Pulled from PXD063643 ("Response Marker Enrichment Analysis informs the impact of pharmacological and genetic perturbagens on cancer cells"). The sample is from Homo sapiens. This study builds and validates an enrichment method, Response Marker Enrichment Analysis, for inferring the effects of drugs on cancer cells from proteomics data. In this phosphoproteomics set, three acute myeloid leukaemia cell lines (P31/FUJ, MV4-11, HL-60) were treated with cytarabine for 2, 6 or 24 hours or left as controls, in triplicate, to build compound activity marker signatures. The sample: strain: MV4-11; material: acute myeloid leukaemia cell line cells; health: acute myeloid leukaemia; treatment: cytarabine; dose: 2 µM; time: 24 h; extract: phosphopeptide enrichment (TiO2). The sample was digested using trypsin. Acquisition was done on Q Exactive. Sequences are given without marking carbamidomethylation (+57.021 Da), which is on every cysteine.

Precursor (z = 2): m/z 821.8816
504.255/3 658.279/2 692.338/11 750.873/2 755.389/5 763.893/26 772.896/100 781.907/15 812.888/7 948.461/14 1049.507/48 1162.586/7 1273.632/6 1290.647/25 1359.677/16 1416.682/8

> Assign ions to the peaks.
y(4) at 504.255; y(6) at 692.338; y(8) at 948.461; y(9) at 1049.507; y(10) at 1162.586; y(11) at 1290.647; y(11)-NH3 at 1273.632; y(12)-H3PO4 at 1359.677; y(13)-H3PO4 at 1416.682; prec-H3PO4²⁺ at 772.896; prec-H2O²⁺ at 812.888

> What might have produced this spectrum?
KGS[Phospho]QITQQSTNQSR, 99%

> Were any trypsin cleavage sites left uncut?
1 found, after K1.

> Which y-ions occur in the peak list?
y4, y6, y8, y9, y10 and y11.